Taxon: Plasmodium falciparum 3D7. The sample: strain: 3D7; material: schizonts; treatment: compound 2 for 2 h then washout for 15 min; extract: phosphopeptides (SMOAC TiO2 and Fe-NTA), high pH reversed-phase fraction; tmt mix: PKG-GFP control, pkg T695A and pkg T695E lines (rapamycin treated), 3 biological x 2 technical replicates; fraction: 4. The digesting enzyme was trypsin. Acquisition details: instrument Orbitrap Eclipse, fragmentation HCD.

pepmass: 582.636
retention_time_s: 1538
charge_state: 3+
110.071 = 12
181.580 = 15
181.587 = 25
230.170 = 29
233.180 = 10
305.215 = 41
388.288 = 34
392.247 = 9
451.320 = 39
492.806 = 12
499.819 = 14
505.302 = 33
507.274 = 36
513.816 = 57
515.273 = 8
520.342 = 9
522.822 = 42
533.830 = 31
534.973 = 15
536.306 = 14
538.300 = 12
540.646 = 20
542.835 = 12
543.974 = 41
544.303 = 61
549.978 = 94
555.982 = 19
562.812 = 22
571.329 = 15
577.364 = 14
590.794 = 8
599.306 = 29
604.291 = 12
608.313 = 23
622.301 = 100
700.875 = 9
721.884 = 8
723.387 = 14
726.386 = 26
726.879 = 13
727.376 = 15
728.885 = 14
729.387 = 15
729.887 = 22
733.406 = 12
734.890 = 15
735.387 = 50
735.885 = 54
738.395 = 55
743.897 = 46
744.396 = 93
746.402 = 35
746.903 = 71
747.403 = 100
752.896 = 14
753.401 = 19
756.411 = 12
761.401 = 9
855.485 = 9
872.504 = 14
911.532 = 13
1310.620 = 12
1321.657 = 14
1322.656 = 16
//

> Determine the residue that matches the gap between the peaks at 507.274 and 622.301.
The spacing comes out at 115.027. That corresponds to aspartate (D), residue mass 115.027.

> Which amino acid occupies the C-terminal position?
K, lysine.

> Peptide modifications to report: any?
Yes, modified as follows: a TMTpro tag on the N-terminus, phosphorylation on S8 and a TMTpro tag on K9.

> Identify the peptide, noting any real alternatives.
* (+304.21)-SDDHRRGS(+79.97)K(+304.21) 0.99

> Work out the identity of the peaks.
110.071 = H immonium | 305.215 = tag ion | 392.247 = b1 | 451.320 = y1 | 507.274 = b2 | 513.816 = y6-H3PO4 2+ | 520.342 = y2-H3PO4 | 549.978 = p-H3PO4 3+ | 571.329 = y7-H3PO4 2+ | 577.364 = y3-H3PO4 | 599.306 = b8-H3PO4 2+ | 604.291 = b3-H2O | 622.301 = b3

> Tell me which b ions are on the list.
b1, b2 and b3.

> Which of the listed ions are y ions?
y1.

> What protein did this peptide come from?
U1 small nuclear ribonucleoprotein 70 kDa homolog, putative (PF3D7_1367100, Q8ID37), residues 259 to 267.